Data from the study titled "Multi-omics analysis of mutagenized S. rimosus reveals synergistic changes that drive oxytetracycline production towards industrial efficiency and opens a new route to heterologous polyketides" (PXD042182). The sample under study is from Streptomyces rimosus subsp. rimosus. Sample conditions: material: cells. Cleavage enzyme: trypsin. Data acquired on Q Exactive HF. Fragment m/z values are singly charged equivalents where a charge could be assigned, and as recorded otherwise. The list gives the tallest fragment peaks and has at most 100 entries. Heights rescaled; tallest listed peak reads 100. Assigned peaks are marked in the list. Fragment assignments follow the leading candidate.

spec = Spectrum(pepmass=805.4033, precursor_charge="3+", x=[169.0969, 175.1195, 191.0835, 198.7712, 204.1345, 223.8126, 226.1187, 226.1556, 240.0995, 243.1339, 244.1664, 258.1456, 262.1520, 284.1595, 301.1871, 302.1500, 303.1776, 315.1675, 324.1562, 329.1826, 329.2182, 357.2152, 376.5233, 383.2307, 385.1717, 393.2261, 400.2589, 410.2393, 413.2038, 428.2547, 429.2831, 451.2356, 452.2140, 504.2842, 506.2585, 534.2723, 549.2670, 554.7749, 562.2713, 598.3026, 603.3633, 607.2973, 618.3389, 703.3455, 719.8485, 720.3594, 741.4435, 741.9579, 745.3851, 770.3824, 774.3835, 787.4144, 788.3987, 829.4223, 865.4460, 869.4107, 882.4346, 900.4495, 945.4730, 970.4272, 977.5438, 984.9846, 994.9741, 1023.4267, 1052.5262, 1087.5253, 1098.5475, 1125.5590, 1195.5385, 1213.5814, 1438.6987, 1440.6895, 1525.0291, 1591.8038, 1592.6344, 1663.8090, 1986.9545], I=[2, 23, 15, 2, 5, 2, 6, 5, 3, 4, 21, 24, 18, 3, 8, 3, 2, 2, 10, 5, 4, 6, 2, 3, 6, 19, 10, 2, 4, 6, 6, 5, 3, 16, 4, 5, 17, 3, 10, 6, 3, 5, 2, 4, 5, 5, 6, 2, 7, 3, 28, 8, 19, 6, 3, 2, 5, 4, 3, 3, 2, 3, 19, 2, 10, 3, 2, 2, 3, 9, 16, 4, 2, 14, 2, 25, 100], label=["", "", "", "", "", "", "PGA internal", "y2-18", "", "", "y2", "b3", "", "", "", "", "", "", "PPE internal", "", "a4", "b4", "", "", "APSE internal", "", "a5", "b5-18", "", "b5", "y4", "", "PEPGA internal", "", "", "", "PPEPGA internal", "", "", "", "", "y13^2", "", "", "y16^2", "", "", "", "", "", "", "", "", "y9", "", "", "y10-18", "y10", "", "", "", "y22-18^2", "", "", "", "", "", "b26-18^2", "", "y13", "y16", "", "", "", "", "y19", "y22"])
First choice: SGLVAPPEPGAPGAPSEAGGNGDGKPK 90%
Chemical formula: C103H164N30O37 | Monoisotopic mass: 2413.1874 Da | Error: +0.3 ppm | Share of listed intensity explained: 48% | Backbone bonds with an ion: 10 of 26 | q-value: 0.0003 | From protein: NADH-quinone oxidoreductase subunit B (nuoB, A0ABY3Z4E8) | Residues: 218-244 | Organism: Streptomyces rimosus | Observed mass: 2413.188 Da | Stretches of unproven order: S1-L3, P6-E8, P9-A11, P12-A14, P15-E17, G19-D23, G24-K25, P26-K27